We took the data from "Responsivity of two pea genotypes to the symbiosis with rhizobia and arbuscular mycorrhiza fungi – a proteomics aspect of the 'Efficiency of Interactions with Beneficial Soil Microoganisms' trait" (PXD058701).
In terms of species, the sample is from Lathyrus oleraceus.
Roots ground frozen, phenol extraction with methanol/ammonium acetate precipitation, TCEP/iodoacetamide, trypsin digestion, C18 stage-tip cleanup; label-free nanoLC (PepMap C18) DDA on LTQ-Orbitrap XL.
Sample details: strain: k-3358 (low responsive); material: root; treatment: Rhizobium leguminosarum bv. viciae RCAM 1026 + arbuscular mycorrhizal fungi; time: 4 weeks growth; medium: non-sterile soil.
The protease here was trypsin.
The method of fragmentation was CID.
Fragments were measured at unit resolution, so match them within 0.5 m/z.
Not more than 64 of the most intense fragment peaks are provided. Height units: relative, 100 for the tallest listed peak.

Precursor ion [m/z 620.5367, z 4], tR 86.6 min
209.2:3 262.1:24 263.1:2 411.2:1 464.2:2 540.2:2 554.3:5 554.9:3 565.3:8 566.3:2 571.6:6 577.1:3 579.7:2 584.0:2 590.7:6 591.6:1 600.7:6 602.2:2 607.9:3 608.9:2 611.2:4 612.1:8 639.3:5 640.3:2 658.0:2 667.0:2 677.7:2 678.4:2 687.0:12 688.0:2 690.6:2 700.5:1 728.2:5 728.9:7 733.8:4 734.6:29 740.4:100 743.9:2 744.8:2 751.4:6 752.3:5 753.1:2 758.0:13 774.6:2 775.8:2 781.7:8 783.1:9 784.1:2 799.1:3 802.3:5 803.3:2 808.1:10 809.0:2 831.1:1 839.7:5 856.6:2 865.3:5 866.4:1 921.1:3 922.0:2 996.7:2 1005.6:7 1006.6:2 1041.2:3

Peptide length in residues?
Residues: 21.

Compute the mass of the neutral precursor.
First m/z − 1.00728, then × 4: 2478.118 Da.

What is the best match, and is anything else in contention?
* HASDEVYLGERDNKNWTSDSR, probability 0.99

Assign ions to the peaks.
740.4 (b19³⁺) | 262.1 (y2) | 758.0 (y19³⁺) | 687.0 (b12²⁺) | 808.1 (b14²⁺) | 783.1 (y13²⁺) | 565.3 (y5) | 612.1 (y10²⁺) | 751.4 (y6) | 639.3 (b6) | 865.3 (y7) | 802.3 (b7) | 921.1 (y15²⁺) | 209.2 (b2) | 464.2 (y4) | 743.9 (b13²⁺) | 566.3 (y5 isotope) | 803.3 (b7 isotope) | 640.3 (b6 isotope) | 866.4 (y7 isotope)

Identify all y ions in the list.
y2, y4, y5, y6, y7, y10, y13, y15 and y19.

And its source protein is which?
Lipoxygenase (KIW84_045813, A0A9D5ASA5, Pisum sativum), residues 787 to 807; number of other genes with the same peptide: 1.